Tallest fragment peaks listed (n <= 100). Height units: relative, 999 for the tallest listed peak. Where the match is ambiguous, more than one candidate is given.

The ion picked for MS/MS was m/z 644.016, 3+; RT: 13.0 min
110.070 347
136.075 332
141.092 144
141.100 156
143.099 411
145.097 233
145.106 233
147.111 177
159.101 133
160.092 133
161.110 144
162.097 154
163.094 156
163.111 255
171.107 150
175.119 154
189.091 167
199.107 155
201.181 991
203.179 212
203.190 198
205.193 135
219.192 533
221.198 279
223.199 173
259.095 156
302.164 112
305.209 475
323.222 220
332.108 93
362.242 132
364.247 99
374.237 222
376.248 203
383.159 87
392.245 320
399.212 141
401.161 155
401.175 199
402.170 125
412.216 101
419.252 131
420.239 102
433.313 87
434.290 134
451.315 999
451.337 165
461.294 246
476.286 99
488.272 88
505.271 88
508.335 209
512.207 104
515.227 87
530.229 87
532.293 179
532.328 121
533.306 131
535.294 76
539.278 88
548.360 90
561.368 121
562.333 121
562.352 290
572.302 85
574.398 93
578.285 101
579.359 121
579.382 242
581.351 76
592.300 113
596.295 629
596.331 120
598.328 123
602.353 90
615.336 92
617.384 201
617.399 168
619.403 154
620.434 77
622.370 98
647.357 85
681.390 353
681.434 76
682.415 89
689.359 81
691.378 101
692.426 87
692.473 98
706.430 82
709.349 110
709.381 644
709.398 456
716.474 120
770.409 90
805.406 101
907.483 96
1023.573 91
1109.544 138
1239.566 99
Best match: [+304.2054]-SM[+15.9949]GLPTSDELQK[+304.2054] [0.99]
Mods: an iTRAQ 8-plex tag on the N-terminus, oxidation on M2 and an iTRAQ 8-plex tag on K12
Chemical formula: C68[13C]14H140N20[15N]2O28S
Calculated mass: 1929.0339 Da
Precursor neutral mass: 1929.026 Da
Order not shown by the fragments: P5-T6, S7-D8
Fragment annotation: 451.32 is y1 | 579.38 is y2 | 692.47 is y3 | 1023.57 is y6 | 392.25 is b1 | 539.28 is b2 | 596.30 is b3 | 709.38 is b4 | 907.48 is b6 | 1109.54 is b8 | 434.29 is y1-NH3 | 561.37 is y2-H2O | 562.35 is y2-NH3 | 578.29 is b3-H2O | 691.38 is b4-H2O | 364.25 is a1 | 681.39 is a4 | 332.11 is int(SDE)

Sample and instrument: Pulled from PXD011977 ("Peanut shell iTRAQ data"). Source organism: Arachis hypogaea. Experimental condition: run type: fraction series; material: shell; extract: high-pH reversed-phase peptide fraction; itraq channels: mixed treatment conditions. Proteins were cut into peptides with trypsin. Acquisition instrument: TripleTOF 5600.